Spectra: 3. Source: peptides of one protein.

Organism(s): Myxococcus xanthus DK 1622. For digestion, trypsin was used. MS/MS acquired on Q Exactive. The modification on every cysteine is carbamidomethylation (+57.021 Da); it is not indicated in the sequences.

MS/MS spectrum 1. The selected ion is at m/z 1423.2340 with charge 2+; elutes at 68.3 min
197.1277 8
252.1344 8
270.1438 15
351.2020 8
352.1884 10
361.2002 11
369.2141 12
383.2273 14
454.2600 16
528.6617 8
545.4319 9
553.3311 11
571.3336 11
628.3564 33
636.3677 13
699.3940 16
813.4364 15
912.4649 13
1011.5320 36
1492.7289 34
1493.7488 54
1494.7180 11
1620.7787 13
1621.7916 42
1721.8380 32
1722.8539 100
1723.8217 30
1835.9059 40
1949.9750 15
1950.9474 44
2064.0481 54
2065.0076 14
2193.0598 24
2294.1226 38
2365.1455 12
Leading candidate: VPATLATELDITQGCTFTLNAGPIWR
Match probability: 0.99
Assigned peaks:
ion	m/z
y2	361.2002
y4	571.3336
y5	628.3564
y6	699.3940
y7	813.4364
y13	1492.7289
y14	1620.7787
y15	1721.8380
y17	1949.9750
b2	197.1277
b4	369.2141
b6	553.3311
b10	1011.5320
b4-H2O	351.2020
b7-H2O	636.3677
internal-PAT-H2O	252.1344
internal-PAT	270.1438
internal-PATL	383.2273

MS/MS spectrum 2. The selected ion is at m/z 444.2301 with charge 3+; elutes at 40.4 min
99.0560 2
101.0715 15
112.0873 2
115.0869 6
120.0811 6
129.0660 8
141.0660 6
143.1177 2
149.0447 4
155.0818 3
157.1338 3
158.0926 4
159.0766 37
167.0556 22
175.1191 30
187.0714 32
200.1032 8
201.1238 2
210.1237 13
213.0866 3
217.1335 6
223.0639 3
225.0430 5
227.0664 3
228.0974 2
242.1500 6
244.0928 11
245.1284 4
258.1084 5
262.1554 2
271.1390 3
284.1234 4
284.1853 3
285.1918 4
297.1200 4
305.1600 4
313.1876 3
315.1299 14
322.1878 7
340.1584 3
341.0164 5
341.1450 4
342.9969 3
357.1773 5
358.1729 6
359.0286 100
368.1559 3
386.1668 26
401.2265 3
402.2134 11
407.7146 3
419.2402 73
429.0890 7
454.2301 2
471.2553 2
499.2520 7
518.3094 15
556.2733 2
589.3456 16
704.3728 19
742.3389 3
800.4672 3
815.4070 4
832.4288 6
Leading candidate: DAAGAIQDAVPFR
Match probability: 0.99
Assigned peaks:
ion	m/z
y1	175.1191
y2	322.1878
y3	419.2402
y3^2+	210.1237
y4	518.3094
y5	589.3456
y6	704.3728
y7	832.4288
b2	187.0714
b3	258.1084
b4	315.1299
b5	386.1668
b6	499.2520
b8	742.3389
y1-NH3	158.0926
y2-NH3	305.1600
y3-H2O	401.2265
y3-NH3	402.2134
y7-NH3	815.4070
y7-H2O^2+	407.7146
b4-H2O	297.1200
b5-H2O	368.1559
a2	159.0766
a5	358.1729
a6	471.2553
internal-AG	129.0660
internal-AAG	200.1032
internal-PF-CO	217.1335
internal-IQ	242.1500
internal-QD	244.0928
internal-PF	245.1284
internal-AAGA	271.1390
internal-AIQ	313.1876
internal-IQD	357.1773
Q immonium	101.0715
R-NH3 immonium	112.0873
F immonium	120.0811

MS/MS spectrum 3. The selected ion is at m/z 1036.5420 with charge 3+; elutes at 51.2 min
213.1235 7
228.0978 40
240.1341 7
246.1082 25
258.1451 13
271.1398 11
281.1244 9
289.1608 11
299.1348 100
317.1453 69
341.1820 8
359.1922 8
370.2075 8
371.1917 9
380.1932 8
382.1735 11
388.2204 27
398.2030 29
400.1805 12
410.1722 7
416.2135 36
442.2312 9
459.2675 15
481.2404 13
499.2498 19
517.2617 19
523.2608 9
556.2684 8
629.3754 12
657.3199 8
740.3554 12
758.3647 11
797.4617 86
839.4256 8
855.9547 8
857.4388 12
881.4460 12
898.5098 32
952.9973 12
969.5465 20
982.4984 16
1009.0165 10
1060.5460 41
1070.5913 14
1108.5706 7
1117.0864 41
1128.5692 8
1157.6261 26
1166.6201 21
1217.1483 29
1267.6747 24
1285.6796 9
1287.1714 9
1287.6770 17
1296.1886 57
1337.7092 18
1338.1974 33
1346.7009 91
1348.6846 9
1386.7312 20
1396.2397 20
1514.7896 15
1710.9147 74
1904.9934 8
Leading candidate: SASAVTGTTVISQGHPVQTQSTATPAGLAVNR
Match probability: 0.99
Assigned peaks:
ion	m/z
y2	289.1608
y4	459.2675
y6	629.3754
y8	797.4617
y9	898.5098
y10	969.5465
y11	1070.5913
y12	1157.6261
y13	1285.6796
y14	1386.7312
y15	1514.7896
y17	1710.9147
y17^2+	855.9547
y19	1904.9934
y19^2+	952.9973
y21^2+	1060.5460
y22^2+	1117.0864
y23^2+	1166.6201
y24^2+	1217.1483
y25^2+	1267.6747
y26^2+	1296.1886
y27^2+	1346.7009
y28^2+	1396.2397
b3	246.1082
b4	317.1453
b5	416.2135
b6	517.2617
y22-NH3^2+	1108.5706
y26-H2O^2+	1287.1714
y26-NH3^2+	1287.6770
y27-H2O^2+	1337.7092
y27-NH3^2+	1338.1974
b3-H2O	228.0978
b4-H2O	299.1348
b5-H2O	398.2030
b6-H2O	499.2498
b7-H2O	556.2684
b8-H2O	657.3199
b9-H2O	758.3647
b10-H2O	857.4388
a5	388.2204
internal-SAV-H2O	240.1341
internal-SAV	258.1451
internal-ATPA	341.1820
internal-SAVT	359.1922
internal-TATP	371.1917

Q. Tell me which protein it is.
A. Lipoprotein (MXAN_7199, Q1CWB1).

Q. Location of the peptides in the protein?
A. SASAVTGTTVISQGHPVQTQSTATPAGLAVNR (203-234), VPATLATELDITQGCTFTLNAGPIWR (292-317), DAAGAIQDAVPFR (550-562).

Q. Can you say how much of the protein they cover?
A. The sequence coverage is 71 of 649 residues, equal to 11%.